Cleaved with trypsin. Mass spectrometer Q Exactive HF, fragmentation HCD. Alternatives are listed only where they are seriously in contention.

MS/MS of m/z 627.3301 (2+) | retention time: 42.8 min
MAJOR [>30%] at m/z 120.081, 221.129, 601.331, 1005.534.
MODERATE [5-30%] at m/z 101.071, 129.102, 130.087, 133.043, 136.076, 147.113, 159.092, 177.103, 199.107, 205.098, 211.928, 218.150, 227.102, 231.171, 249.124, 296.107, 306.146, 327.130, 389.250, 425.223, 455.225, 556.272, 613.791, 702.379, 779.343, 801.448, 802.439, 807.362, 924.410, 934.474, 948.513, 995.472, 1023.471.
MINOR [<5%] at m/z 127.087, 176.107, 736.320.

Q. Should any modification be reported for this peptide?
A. No modification to report.

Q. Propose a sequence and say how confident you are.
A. TFGFVTPDNKK
Certainty: 0.99
Not ruled out: none

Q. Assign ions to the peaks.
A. 221.13 a2; 601.33 y5; 1005.53 y9; 120.08 Imm-F; 129.10 y1-H2O; 702.38 y6; 306.15 b3; 249.12 b2; 801.45 y7; 130.09 y1-NH3; 147.11 y1; 455.23 int. PDNK; 177.10 int. FG-CO; 389.25 y3; 205.10 int. FG; 948.51 y8; 199.11 int. TP; 327.13 int. PDN

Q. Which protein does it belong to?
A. Ribonuclease R (rnr, Q185A2), residues 148 to 158.

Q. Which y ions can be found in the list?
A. y1, y3, y5, y6, y7, y8 and y9.